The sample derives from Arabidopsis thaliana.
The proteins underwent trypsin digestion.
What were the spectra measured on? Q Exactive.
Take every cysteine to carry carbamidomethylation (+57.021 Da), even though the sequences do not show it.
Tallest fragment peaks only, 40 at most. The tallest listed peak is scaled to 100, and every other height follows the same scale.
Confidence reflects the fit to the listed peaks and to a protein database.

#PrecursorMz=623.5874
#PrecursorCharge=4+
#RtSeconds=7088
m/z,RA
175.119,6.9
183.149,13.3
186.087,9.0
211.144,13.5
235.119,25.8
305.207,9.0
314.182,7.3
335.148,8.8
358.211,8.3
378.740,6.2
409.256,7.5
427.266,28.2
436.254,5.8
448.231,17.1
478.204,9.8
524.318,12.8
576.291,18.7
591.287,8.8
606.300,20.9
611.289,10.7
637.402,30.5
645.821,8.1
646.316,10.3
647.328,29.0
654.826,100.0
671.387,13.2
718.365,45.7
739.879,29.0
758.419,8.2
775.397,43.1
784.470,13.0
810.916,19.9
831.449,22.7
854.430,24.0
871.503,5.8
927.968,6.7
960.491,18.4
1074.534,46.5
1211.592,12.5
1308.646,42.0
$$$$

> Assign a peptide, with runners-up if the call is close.
GQKIPLFSAAGLPHNEIAAQICR (very strong)

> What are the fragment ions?
m/z 175.119: y1
m/z 335.148: y2
m/z 448.231: y3
m/z 576.291: y4
m/z 647.328: y5
m/z 718.365: y6
m/z 831.449: y7
m/z 960.491: y8
m/z 1074.534: y9
m/z 1211.592: y10
m/z 606.300: y10^2
m/z 1308.646: y11
m/z 654.826: y11^2
m/z 739.879: y13^2
m/z 775.397: y14^2
m/z 810.916: y15^2
m/z 854.430: y16^2
m/z 927.968: y17^2
m/z 186.087: b2
m/z 314.182: b3
m/z 427.266: b4
m/z 524.318: b5
m/z 637.402: b6
m/z 784.470: b7
m/z 871.503: b8
m/z 436.254: b8^2
m/z 645.821: y11-H2O^2
m/z 646.316: y11-NH3^2
m/z 409.256: b4-H2O
m/z 183.149: internal IP-CO
m/z 211.144: internal IP
m/z 235.119: internal PH
m/z 358.211: internal PLF
m/z 478.204: internal PHNE
m/z 591.287: internal PHNEI

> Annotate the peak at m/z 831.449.
The peak at m/z 831.449 is the ion y7, which here means the last 7 residues (IAAQICR), charge 1+.

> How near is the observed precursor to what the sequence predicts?
The error is +1.6 ppm relative to the theoretical m/z of 623.5864.

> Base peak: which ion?
The peak at m/z 654.826 is y11^2: the last 11 residues (PHNEIAAQICR), charge 2+.